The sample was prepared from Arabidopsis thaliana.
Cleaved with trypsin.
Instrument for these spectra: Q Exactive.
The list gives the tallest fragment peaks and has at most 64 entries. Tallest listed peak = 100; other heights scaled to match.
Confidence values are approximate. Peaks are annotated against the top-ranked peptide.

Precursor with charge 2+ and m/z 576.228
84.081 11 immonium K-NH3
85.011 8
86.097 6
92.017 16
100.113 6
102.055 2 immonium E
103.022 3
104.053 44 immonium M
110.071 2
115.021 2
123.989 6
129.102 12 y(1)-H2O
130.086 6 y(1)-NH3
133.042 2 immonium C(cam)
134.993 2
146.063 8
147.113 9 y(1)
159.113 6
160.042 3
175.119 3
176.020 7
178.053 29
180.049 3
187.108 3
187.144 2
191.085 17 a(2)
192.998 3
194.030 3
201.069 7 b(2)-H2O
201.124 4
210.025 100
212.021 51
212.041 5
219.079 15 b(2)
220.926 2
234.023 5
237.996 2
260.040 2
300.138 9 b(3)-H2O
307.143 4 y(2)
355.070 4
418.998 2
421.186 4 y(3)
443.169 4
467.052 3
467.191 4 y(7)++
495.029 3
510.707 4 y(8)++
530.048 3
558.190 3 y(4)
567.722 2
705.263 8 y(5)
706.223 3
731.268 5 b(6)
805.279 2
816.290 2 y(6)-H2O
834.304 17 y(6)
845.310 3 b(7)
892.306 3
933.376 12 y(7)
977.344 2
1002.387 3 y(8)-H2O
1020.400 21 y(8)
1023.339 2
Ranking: {"MSVEFDNC[+57.0215]K, carrying a sodium ion in place of a proton (+21.982 Da) at an undetermined site": 0.90}
Protein: Chaperonin 60 subunit beta 1, chloroplastic (CPN60B1, P21240); Protein positions: 265-273; Taxon: Arabidopsis thaliana; Precursor neutral mass: 1150.441 Da